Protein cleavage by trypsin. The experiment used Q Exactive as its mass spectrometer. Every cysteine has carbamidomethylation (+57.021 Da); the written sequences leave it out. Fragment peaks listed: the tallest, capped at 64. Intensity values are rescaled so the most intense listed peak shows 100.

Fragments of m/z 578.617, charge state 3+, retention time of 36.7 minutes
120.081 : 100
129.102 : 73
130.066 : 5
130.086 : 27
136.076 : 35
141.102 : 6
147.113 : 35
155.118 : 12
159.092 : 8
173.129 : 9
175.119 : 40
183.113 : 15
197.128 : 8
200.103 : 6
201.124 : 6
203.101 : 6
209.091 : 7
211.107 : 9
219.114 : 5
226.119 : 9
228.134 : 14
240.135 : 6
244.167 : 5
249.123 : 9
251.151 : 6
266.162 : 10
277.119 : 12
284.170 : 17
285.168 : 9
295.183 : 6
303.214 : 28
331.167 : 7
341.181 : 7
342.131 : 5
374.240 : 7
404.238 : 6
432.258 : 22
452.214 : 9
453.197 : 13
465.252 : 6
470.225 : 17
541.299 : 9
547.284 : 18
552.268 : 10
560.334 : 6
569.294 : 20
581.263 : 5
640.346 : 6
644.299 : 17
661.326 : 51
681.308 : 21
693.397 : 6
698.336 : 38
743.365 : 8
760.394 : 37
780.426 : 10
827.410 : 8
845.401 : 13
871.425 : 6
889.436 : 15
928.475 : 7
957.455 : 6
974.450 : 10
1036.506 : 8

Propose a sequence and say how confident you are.
1) [Delta:H(2)C(2)]-KGEEVEFEVNDEKR, fairly confident, 85%

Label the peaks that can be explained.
[(175.12, "y1"), (303.21, "y2"), (432.26, "y3"), (547.28, "y4"), (661.33, "y5"), (331.17, "y5^2"), (760.39, "y6"), (889.44, "y7"), (1036.51, "y8"), (155.12, "b1"), (341.18, "b3"), (470.23, "b4"), (569.29, "b5"), (698.34, "b6"), (845.40, "b7"), (974.45, "b8"), (644.30, "y5-NH3"), (743.37, "y6-NH3"), (871.43, "y7-H2O"), (452.21, "b4-H2O"), (453.20, "b4-NH3"), (552.27, "b5-NH3"), (681.31, "b6-NH3"), (541.30, "a5"), (249.12, "internal EF-CO"), (277.12, "internal EF"), (120.08, "imm(F)")]

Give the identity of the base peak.
Ion: imm(F). m/z: 120.081. Corresponds to the immonium ion of phenylalanine.

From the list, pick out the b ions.
b1, b3, b4, b5, b6, b7 and b8.

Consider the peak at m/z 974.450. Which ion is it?
The ion at m/z 974.450 is b8, corresponding to the first 8 residues (KGEEVEFE), charge 1+.

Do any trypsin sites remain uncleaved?
No cut occurred after K1 and K13, so the count is 2.